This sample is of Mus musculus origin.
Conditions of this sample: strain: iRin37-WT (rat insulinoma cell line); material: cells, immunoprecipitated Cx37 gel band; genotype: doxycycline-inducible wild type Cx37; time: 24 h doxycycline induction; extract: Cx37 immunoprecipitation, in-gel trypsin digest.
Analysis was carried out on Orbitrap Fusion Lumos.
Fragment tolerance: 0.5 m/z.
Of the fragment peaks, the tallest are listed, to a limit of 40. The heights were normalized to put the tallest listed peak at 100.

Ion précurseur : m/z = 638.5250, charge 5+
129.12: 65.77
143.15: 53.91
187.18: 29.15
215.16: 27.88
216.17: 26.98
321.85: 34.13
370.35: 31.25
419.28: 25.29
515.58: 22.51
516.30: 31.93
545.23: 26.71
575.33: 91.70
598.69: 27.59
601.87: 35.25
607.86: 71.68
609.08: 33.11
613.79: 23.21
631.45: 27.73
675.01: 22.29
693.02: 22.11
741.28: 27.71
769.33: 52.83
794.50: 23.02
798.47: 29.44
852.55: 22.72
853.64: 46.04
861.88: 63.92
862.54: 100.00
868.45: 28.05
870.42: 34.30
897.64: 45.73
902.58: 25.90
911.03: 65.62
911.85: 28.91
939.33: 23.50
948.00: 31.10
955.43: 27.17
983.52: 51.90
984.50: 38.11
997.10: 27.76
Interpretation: unidentified